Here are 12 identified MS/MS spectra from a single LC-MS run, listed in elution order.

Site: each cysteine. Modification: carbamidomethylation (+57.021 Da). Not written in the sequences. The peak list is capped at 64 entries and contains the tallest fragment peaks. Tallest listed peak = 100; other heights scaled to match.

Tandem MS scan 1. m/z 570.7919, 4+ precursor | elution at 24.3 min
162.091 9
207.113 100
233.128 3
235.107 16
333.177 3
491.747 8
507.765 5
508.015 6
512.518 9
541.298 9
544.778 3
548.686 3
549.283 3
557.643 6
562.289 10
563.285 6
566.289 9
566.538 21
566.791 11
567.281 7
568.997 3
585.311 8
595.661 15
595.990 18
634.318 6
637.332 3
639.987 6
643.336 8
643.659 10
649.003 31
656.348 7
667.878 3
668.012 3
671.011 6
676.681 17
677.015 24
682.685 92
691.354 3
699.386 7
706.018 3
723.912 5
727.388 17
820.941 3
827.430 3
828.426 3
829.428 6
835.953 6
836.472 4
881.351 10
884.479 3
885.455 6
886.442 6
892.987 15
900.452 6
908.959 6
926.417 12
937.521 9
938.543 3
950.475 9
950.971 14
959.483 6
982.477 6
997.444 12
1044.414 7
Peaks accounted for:
333.177	y3+
828.426	y7+
723.912	y12++
835.953	y14++
557.643	y14+++
892.987	y15++
595.661	y15+++
649.003	y16+++
682.685	y17+++
235.107	b2+
884.479	y15-NH3++
207.113	a2+
566.289	precursor-H2O++++
566.538	precursor-NH3++++
566.791	precursor-NH3++++ isotope
595.990	y15+++ isotope
What it could be:
#1 SFTCNSHLVRHLRTHTGEK (prob. 0.90)
Modified residues: only the fixed ones
Calculated mass: 2279.1342 Da
Precursor error: +1.9 ppm
Protein match: Zinc finger protein 202 (ZNF202, O95125)
Order not shown by the fragments: S1-F2, S6-H7, L8-L12, R13-T16, G17-K19
Another precursor seems to contribute: RQSNVAAPGDATPPAEK [z=3] - y5+ 541.298, b5+ 585.311, b6+ 656.348, b7+ 727.388, y10+ 982.477

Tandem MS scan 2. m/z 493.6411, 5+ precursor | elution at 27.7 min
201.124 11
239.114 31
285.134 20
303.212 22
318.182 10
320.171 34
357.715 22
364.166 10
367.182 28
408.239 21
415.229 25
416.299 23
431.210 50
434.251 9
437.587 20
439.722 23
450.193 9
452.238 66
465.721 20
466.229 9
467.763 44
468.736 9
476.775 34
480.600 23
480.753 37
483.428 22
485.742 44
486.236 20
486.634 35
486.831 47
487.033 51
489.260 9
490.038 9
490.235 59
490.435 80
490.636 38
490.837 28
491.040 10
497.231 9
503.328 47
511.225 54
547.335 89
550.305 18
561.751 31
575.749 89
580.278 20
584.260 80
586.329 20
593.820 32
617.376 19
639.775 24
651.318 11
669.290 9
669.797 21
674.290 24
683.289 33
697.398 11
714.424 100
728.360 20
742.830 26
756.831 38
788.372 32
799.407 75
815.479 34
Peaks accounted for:
303.212	y2+
416.299	y3+
503.328	y4+
617.376	y5+
714.424	y6+
357.715	y6++
815.479	y7+
408.239	y7++
476.775	y8++
318.182	y8+++
550.305	y9++
593.820	y10++
320.171	b2+
367.182	b5++
431.210	b6++
511.225	b7++
575.749	b8++
639.775	b9++
683.289	b10++
756.831	b11++
584.260	b13+++
697.398	y6-NH3+
467.763	y8-H2O++
674.290	b10-H2O++
490.038	precursor-H2O^5
490.235	precursor-NH3^5
201.124	internal-SL
239.114	internal-HT
285.134	internal-FH
490.435	precursor-NH3^5 isotope
490.636	precursor-NH3^5 2nd isotope
490.837	precursor-NH3^5 3rd isotope
What it could be:
#1 RYPCRQCEQSFHTPNSLRK (prob. 0.99)
Modified residues: only the fixed ones
Calculated mass: 2463.1648 Da
Precursor error: +1.7 ppm
Protein match: Zinc finger protein 592 (ZNF592, Q92610)
Order not shown by the fragments: R1-Y2, P3-R5, R18-K19

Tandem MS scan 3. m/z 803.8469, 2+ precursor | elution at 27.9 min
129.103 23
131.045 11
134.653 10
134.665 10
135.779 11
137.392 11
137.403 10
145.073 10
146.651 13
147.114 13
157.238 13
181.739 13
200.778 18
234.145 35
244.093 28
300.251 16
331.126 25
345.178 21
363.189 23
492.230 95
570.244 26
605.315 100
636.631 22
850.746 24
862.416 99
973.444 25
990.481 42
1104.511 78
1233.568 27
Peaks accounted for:
147.114	y1+
234.145	y2+
363.189	y3+
492.230	y4+
605.315	y5+
862.416	y7+
990.481	y8+
1104.511	y9+
1233.568	y10+
131.045	b1+
129.103	y1-H2O+
345.178	y3-H2O+
973.444	y8-NH3+
244.093	internal-EN
What it could be:
#1 [Carbamyl]-SENENQEQIEESK (prob. 0.99)
Modified residues: carbamylation on the N-terminus
Calculated mass: 1605.6754 Da
Precursor error: +2.4 ppm
Protein match: Protein disulfide-isomerase TMX3 (TMX3, Q96JJ7)
Order not shown by the fragments: E2-N3, E7-Q8

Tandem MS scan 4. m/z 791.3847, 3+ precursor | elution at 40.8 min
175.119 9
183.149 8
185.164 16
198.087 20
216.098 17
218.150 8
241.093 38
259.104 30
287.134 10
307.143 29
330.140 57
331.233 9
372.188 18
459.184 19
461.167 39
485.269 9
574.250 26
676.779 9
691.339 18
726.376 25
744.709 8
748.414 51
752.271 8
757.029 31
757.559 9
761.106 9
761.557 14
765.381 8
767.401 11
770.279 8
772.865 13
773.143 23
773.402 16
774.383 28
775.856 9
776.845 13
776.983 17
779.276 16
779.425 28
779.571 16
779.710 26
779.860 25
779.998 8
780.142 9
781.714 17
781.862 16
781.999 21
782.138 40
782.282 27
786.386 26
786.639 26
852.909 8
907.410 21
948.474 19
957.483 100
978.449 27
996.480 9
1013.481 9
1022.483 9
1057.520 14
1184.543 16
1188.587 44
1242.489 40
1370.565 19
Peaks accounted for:
691.339	y6+
907.410	y8+
978.449	y9+
1188.587	y11+
957.483	y18++
1057.520	y20++
259.104	b2+
330.140	b3+
459.184	b4+
948.474	y18-H2O++
1013.481	y19-NH3++
241.093	b2-H2O+
372.188	internal-NKE
What it could be:
#1 [Carbamyl]-SQAEPLSGNKEPLADTSSNQQK (prob. 0.90)
Modified residues: carbamylation on the N-terminus
Calculated mass: 2371.1252 Da
Precursor error: +3.0 ppm
Protein match: YLP motif-containing protein 1 (YLPM1, P49750)
Order not shown by the fragments: S1-Q2, P5-E11, P12-L13, D15-T16, S17-K22

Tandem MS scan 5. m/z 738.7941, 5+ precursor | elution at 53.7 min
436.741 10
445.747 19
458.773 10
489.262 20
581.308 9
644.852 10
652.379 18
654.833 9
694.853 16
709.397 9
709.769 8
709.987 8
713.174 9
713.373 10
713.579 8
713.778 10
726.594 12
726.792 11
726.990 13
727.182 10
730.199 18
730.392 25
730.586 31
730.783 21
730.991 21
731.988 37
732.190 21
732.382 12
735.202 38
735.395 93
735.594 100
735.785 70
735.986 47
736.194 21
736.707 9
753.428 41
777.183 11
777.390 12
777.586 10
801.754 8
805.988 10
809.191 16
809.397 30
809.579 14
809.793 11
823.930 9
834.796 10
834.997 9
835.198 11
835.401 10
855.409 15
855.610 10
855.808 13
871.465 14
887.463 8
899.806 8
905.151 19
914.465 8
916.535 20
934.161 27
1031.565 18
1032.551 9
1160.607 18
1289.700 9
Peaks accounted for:
916.535	y7+
458.773	y7++
1031.565	y8+
1160.607	y9+
644.852	y10++
871.465	y22+++
905.151	y23+++
934.161	y24+++
652.379	b5+
753.428	b6+
445.747	b7++
489.262	b8++
654.833	b11++
436.741	b7-H2O++
581.308	b10-H2O++
735.395	precursor-NH3^5
735.594	precursor-NH3^5 isotope
What it could be:
#1 [Carbamyl]-RPELLTHSTTEVTQPRTNTPVKEDWNVRITK (prob. 0.90)
Modified residues: carbamylation on the N-terminus
Calculated mass: 3688.9285 Da
Precursor error: +1.5 ppm
Protein match: General transcription factor II-I (GTF2I, P78347)
Order not shown by the fragments: R1-L5, T10-E11, V12-V21, W25-K31

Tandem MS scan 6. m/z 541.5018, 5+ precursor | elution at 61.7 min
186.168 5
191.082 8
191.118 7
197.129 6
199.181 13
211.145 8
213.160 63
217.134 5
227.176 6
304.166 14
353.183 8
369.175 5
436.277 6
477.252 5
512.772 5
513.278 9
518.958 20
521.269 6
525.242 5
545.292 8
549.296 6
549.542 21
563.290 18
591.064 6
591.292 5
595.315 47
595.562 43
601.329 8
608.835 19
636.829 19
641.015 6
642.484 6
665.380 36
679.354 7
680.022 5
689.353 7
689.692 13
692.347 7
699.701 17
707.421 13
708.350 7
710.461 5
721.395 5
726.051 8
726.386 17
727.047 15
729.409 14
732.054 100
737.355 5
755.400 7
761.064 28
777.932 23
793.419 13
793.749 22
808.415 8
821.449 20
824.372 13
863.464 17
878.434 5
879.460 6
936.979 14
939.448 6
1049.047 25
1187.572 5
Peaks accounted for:
436.277	y7++
608.835	y10++
665.380	y11++
729.409	y12++
777.932	y13++
518.958	y13+++
821.449	y14++
1049.047	y18++
699.701	y18+++
732.054	y19+++
761.064	y20+++
793.419	y21+++
213.160	b2+
679.354	b13-NH3++
199.181	internal-II-CO
211.145	internal-IP
227.176	internal-II
793.749	y21+++ isotope
What it could be:
#1 VIIPSPPKDDSPQLSEELRRAVEK (prob. 0.90)
Modified residues: none
Calculated mass: 2702.4603 Da
Precursor error: +4.6 ppm
Protein match: Zinc finger protein 462 (ZNF462, Q96JM2)
Order not shown by the fragments: V1-I2, P7-D10, S15-E17, L18-K24

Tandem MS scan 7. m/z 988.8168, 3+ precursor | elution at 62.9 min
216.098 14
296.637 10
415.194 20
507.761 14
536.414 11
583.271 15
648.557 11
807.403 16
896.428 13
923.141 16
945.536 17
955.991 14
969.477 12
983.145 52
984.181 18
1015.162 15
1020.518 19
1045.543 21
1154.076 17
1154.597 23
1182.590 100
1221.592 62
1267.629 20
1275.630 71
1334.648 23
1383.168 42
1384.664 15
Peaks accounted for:
1020.518	y9+
1221.592	y11+
1334.648	y12+
1045.543	y19++
1154.076	y21++
1182.590	y22++
1275.630	y23++
1383.168	y25++
415.194	b4+
583.271	b5-H2O+
983.145	precursor-NH3+++
216.098	internal-NT
What it could be:
#1 AQNTWGCGNSLRTALINSTGEEVAMRK (prob. 0.90)
Modified residues: only the fixed ones
Calculated mass: 2963.4342 Da
Precursor error: -1.9 ppm
Protein match: Prelamin-A/C (LMNA, P02545)
Order not shown by the fragments: A1-Q2, N3-T4, C7-G8, N9-L15, N17-S18, T19-K27

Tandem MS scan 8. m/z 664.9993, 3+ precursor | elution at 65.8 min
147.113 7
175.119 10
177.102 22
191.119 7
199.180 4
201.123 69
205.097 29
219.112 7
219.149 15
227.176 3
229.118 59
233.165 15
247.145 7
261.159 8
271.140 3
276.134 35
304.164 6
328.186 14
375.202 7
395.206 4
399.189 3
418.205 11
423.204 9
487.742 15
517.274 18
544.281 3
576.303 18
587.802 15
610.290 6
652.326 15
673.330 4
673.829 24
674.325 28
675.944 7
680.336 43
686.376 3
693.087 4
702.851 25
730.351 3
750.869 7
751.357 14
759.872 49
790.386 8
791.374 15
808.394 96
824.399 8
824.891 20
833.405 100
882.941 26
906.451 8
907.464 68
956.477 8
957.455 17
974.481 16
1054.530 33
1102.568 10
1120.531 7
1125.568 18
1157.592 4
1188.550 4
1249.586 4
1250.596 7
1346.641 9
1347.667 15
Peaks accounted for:
175.119	y1+
576.303	y4+
974.481	y8+
487.742	y8++
544.281	y9++
587.802	y10++
652.326	y11++
702.851	y12++
759.872	y13++
833.405	y14++
882.941	y15++
229.118	b2+
328.186	b3+
956.477	y8-H2O+
957.455	y8-NH3+
750.869	y13-H2O++
751.357	y13-NH3++
824.399	y14-H2O++
824.891	y14-NH3++
201.123	a2+
219.149	internal-VF-CO
247.145	internal-VF
399.189	internal-PSVD
What it could be:
#1 DLVFNTESLPSVDNRMR (prob. 0.99)
Modified residues: none
Calculated mass: 1991.9735 Da
Precursor error: +1.3 ppm
Protein match: Ubiquitin carboxyl-terminal hydrolase 34 (USP34, Q70CQ2)
Order not shown by the fragments: D1-L2, P10-D13, N14-M16

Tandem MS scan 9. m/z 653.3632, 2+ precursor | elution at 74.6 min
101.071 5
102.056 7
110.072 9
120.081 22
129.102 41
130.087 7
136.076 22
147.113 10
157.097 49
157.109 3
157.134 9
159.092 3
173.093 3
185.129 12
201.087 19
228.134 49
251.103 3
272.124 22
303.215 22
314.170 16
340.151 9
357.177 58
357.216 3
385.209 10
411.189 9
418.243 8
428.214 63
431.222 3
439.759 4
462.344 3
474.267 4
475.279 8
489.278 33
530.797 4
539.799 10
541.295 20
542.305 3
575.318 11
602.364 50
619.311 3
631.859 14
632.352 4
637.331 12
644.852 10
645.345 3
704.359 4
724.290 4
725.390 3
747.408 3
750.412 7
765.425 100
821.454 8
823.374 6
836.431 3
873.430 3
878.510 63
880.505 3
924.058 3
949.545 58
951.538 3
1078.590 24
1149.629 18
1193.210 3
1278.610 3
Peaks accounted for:
147.113	y1+
303.215	y2+
418.243	y3+
489.278	y4+
602.364	y5+
765.425	y6+
878.510	y7+
439.759	y7++
949.545	y8+
475.279	y8++
1078.590	y9+
539.799	y9++
1149.629	y10+
575.318	y10++
157.097	b1+
228.134	b2+
357.177	b3+
428.214	b4+
541.295	b5+
704.359	b6+
130.087	y1-NH3+
530.797	y9-H2O++
129.102	a1+
644.852	precursor-NH3++
157.134	internal-AL-CO
173.093	internal-AE-CO
185.129	internal-AL
201.087	internal-AE
272.124	internal-AEA
314.170	internal-EAL
385.209	internal-AEAL
102.056	immonium E
136.076	immonium Y
What it could be:
#1 [Carbamyl]-LAEALYIADRK (prob. 0.99)
Modified residues: carbamylation on the N-terminus
Calculated mass: 1304.7089 Da
Precursor error: +2.3 ppm
Protein match: SNW domain-containing protein 1 (SNW1, Q13573)
Order not shown by the fragments: none

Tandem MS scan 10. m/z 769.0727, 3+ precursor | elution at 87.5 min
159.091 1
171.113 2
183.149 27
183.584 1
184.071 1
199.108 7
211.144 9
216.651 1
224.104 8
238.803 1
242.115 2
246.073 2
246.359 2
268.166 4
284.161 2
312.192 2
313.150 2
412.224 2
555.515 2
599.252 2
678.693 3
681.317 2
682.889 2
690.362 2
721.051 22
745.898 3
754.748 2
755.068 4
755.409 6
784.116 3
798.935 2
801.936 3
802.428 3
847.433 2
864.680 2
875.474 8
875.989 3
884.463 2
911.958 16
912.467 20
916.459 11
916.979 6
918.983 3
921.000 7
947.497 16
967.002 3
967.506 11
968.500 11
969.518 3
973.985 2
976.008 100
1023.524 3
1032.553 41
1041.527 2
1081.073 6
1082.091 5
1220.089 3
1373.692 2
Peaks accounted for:
801.936	y12++
875.474	y13++
918.983	y14++
947.497	y15++
976.008	y16++
1032.553	y17++
1081.073	y18++
721.051	y18+++
242.115	b2+
412.224	b4+
1373.692	y10-NH3+
967.002	y16-H2O++
967.506	y16-NH3++
224.104	b2-H2O+
171.113	internal-LG
183.149	internal-PL-CO
211.144	internal-PL
268.166	internal-PLG
What it could be:
#1 [Carbamyl]-TPLGGSFLVYESFLYRREK (prob. 0.90)
Modified residues: carbamylation on the N-terminus
Calculated mass: 2304.1903 Da
Precursor error: +2.6 ppm
Protein match: FLYWCH-type zinc finger-containing protein 1 (FLYWCH1, Q4VC44)
Order not shown by the fragments: L8-K19

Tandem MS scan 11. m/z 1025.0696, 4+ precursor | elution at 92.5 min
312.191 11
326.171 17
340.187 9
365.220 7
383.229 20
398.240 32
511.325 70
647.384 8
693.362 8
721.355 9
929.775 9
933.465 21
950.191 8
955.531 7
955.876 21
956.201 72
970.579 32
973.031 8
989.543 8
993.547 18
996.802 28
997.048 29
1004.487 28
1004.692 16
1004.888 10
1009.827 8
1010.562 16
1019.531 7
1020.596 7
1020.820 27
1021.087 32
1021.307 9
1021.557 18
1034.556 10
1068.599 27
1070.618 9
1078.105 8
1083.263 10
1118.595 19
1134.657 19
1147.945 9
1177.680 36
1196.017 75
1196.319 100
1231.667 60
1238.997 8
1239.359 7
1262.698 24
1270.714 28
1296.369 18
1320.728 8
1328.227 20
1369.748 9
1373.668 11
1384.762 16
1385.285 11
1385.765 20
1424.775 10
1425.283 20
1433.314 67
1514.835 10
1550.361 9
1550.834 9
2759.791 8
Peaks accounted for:
970.579	y15++
647.384	y15+++
1177.680	y19++
1270.714	y20++
1328.227	y21++
1384.762	y22++
1433.314	y23++
955.876	y23+++
1514.835	y24++
1550.361	y25++
312.191	b3+
383.229	b4+
511.325	b5+
1068.599	b10+
1231.667	b11+
1021.557	b18++
365.220	b4-H2O+
1424.775	b13-NH3+
326.171	internal-PLD
340.187	internal-PEL
398.240	internal-PTAK
721.355	internal-PELFAY
What it could be:
#1 IPTAKPELFAYPLDWSIVDSILMERRIRPWINKK isolated at M+1 (prob. 0.90)
Modified residues: none
Calculated mass: 4095.2496 Da
Protein match: RNA-binding protein 25 (RBM25, P49756)
Order not shown by the fragments: I1-T3, P6-F9, S16-V18, S20-K34

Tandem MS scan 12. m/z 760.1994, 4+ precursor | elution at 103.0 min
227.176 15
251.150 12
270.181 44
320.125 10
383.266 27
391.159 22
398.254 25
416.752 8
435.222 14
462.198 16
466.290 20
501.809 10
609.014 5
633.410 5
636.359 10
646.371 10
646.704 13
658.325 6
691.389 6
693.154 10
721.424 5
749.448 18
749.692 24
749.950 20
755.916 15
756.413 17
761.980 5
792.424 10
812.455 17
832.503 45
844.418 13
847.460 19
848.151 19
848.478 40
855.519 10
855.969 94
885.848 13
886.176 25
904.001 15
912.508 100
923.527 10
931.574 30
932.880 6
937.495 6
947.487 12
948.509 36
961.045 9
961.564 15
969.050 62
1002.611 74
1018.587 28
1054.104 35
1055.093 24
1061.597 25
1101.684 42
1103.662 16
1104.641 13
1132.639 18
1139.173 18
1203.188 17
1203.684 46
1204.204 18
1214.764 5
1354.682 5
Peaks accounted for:
691.389	y11++
755.916	y12++
812.455	y13++
855.969	y14++
912.508	y15++
969.050	y16++
646.371	y16+++
1018.587	y17++
1054.104	y18++
1203.188	y21++
848.151	y22+++
885.848	y23+++
923.527	y24+++
270.181	b2+
383.266	b3+
633.410	b5+
832.503	b7+
416.752	b7++
931.574	b8+
466.290	b8++
1002.611	b9+
501.809	b9++
1101.684	b10+
1214.764	b11+
847.460	y14-NH3++
904.001	y15-NH3++
227.176	internal-LI
251.150	internal-LH
646.704	y16+++ isotope
756.413	y12++ isotope
848.478	y22+++ isotope
886.176	y23+++ isotope
1203.684	y21++ isotope
What it could be:
#1 [Carbamyl]-LLILHQAVAVILSLEQQVRERNLNPK (prob. 0.99)
Modified residues: carbamylation on the N-terminus
Calculated mass: 3036.7560 Da
Precursor error: +4.1 ppm
Order not shown by the fragments: L1-L2, Q6-A7, Q16-K26

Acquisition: The sample material stems from Homo sapiens. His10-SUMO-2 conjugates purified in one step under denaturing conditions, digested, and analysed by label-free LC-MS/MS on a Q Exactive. Conditions of this sample: strain: U2OS; treatment: hydroxyurea; time: 2 h; extract: His10-SUMO-2 conjugate purification (denaturing). The protease here was trypsin. MS2 fragmentation method: HCD.